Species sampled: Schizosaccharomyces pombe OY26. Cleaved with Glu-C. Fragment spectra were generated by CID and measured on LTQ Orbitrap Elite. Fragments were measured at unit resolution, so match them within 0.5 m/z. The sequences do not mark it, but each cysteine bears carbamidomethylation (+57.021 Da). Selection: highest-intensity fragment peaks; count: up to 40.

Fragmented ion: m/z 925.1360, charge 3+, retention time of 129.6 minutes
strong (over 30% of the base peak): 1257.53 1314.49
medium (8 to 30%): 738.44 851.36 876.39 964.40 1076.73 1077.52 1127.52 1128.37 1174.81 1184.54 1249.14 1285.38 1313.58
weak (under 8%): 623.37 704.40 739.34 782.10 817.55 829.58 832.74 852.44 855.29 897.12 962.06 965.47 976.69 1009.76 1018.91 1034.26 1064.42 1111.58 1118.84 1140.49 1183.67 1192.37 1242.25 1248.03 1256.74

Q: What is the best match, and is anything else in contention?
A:
1. GFSDLTSDAGLKQLNDFLLDKSFIE (confidence 99%)

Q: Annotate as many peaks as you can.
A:
  623.37 y5
  738.44 y6
  739.34 y6 M+1
  851.36 y7
  852.44 y7 M+1
  876.39 b9-H2O or b24 3+
  962.06 b18 2+
  964.40 y8
  965.47 y8 M+1
  1064.42 b11
  1077.52 y19 2+
  1111.58 y9
  1127.52 y20 2+
  1174.81 b22-H2O 2+
  1183.67 b22 2+
  1184.54 y21 2+
  1192.37 b12
  1257.53 b23 2+
  1285.38 y23 2+
  1313.58 b24 2+

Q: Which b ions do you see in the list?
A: b11, b12, b18, b22, b23 and b24.

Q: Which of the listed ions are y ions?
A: y5, y6, y7, y8, y9, y19, y20, y21 and y23.

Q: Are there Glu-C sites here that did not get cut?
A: Zero missed sites.